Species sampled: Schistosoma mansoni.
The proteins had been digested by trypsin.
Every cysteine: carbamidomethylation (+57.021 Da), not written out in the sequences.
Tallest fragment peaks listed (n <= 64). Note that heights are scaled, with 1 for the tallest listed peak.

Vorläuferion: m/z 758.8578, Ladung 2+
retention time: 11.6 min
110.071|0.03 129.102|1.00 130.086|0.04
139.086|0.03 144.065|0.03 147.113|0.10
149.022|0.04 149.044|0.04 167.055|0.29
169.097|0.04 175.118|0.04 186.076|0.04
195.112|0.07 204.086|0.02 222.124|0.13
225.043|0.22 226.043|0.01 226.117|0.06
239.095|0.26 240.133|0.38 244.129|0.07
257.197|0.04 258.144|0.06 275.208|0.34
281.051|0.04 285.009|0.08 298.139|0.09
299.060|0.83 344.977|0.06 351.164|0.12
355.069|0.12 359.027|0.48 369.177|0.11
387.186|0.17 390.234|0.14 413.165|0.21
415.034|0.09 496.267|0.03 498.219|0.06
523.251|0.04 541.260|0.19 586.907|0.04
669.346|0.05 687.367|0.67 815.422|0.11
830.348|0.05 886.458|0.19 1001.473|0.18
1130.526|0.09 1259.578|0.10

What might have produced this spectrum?
EKEEDAGAPAEDKK (confidence 99%)

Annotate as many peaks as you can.
129.102 (y1-H2O) | 687.367 (y6) | 240.133 (b2-H2O) | 275.208 (y2) | 413.165 (int(PAED)) | 886.458 (y9) | 541.260 (int(PAEDK)) | 1001.473 (y10) | 387.186 (b3) | 390.234 (y3) | 369.177 (b3-H2O) | 815.422 (y8) | 1259.578 (y12) | 147.113 (y1) | 298.139 (int(PAE)) | 1130.526 (y11) | 258.144 (b2) | 226.117 (int(GAP)) | 498.219 (b4-H2O) | 669.346 (y6-H2O) | 830.348 (b8) | 130.086 (y1-NH3) | 257.197 (y2-H2O)